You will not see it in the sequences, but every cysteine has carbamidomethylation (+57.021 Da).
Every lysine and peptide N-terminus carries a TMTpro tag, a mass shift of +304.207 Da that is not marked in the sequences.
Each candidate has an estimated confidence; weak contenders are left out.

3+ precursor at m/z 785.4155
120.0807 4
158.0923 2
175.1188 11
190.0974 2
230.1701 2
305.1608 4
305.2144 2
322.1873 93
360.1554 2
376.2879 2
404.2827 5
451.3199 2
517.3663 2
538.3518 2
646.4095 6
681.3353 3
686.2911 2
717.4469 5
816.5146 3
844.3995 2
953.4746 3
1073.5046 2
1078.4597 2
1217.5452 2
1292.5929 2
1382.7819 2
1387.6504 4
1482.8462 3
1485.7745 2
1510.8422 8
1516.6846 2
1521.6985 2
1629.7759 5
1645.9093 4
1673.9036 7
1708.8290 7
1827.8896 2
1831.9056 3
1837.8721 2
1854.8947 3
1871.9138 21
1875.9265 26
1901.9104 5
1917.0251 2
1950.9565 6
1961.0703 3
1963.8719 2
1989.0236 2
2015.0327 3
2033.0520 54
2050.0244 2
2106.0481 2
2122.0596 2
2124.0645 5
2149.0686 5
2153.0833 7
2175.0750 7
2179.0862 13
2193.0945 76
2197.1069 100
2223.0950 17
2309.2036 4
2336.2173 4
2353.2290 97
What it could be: unidentified

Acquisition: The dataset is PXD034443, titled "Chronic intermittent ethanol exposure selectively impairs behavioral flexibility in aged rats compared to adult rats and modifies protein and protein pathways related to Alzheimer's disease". Sample origin: Rattus norvegicus. The sample: material: hippocampus; time: aged (70 weeks old at start); tmt mix: ethanol gavage and water gavage rats; fraction: 22. Protease: trypsin. The instrument used was Q Exactive HF.